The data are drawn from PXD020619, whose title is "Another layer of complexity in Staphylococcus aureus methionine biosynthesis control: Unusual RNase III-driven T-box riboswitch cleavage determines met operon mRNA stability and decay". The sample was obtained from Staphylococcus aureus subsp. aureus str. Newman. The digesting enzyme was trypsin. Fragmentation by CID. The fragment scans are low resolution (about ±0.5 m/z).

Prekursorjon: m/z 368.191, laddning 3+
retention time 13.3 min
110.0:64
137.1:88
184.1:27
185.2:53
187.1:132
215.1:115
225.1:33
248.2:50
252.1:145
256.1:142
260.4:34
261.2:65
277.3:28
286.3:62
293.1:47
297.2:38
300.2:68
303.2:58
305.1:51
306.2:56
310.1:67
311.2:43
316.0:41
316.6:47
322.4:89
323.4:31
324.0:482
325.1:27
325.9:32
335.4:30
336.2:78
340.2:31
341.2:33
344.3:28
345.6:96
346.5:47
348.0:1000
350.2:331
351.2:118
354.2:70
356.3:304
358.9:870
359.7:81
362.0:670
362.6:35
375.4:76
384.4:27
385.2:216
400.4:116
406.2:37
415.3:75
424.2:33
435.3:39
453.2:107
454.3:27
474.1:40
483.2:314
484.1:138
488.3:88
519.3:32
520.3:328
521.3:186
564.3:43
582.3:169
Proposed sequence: HSEVEK(+8.01)EAR(+10.01) [99%]
From protein: Global transcriptional regulator CodY (codY, A6QGF5)
Organism: Staphylococcus aureus
Precursor neutral mass: 1101.551 Da
Peak annotations:
y8++: 483.2
y3: 385.2
b5: 582.3
y2: 256.1
b4: 453.2
b6++: 359.7
b3: 354.2
y4++: 261.2
y1: 185.2
b2: 225.1
b4 isotope: 454.3